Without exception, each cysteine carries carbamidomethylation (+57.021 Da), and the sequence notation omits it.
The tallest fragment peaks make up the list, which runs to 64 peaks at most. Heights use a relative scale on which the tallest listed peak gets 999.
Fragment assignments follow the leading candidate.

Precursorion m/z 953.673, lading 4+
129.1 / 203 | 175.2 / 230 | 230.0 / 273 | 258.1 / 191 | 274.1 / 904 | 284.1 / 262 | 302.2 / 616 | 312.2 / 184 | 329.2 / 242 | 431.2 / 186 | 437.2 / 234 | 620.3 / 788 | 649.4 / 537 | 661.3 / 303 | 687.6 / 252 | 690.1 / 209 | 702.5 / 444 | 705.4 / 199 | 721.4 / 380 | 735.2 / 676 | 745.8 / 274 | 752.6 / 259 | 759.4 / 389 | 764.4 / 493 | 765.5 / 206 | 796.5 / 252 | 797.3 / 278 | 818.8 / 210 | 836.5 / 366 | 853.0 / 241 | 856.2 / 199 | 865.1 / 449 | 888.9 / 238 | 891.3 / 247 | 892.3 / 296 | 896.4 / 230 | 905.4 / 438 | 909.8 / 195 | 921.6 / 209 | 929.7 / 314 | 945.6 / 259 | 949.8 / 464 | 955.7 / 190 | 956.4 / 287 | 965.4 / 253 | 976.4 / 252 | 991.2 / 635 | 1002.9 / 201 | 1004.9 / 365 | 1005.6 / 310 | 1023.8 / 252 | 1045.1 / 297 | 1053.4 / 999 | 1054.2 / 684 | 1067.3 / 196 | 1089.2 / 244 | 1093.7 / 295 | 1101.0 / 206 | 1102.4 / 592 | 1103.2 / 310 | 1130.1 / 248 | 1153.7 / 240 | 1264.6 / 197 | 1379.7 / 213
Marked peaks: nothing assigned
Likeliest peptide: none found
Precursor neutral mass: 3810.663 Da

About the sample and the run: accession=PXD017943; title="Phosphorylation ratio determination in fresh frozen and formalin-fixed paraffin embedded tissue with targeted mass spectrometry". The origin of the sample is Homo sapiens. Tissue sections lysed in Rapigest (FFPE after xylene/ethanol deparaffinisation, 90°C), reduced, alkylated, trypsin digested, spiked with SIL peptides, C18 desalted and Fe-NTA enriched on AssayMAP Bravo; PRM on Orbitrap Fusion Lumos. Recorded for this sample: material: formalin-fixed paraffin-embedded brain tissue; clinical group: glioblastoma multiforme. Data acquired on Orbitrap Fusion Lumos. MS2 resolution: low (0.5 m/z tolerance).